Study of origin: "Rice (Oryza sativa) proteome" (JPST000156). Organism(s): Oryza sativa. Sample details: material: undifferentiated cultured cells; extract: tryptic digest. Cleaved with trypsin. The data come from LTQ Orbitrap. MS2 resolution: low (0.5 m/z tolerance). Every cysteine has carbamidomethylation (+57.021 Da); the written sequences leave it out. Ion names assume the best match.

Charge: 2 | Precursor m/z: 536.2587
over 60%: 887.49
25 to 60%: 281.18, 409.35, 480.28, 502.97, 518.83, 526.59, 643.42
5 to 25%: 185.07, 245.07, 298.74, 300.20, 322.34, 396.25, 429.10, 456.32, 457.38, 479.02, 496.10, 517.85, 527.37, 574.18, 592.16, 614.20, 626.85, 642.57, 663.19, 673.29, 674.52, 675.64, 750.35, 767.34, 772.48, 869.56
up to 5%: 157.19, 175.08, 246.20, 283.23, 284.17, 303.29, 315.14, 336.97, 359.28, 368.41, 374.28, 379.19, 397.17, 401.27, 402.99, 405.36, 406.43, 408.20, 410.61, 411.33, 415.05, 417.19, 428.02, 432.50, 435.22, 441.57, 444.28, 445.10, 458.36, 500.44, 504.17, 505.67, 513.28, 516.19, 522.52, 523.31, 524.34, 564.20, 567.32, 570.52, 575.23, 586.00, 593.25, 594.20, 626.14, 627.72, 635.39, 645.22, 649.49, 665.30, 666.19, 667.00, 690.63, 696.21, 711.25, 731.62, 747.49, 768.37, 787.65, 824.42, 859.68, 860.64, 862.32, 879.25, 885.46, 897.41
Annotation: 175.08: y1, 409.35: y3, 480.28: y4, 643.42: y5, 772.48: y6, 887.49: y7, 185.07: b2, 300.20: b3, 429.10: b4, 592.16: b5, 663.19: b6, 750.35: b7, 897.41: b8, 574.18: b5-H2O, 645.22: b6-H2O, 322.34: y2 or y5++, 575.23: b5-H2O isotope, 593.25: b5 isotope
Sequence: ALDEYASFR, probability 99%
Modifications: none; Monoisotopic mass: 1070.5033 Da; Precursor error: -0.4 ppm; Backbone bonds with an ion: 7 of 8; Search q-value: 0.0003; Protein match: 26S proteasome non-ATPase regulatory subunit 1 homolog (OsJ_16095, A3AX85); Position in protein: 111-119; Taxon: Oryza sativa; Measured neutral mass: 1070.503 Da; Residues the ladder does not order: A1-L2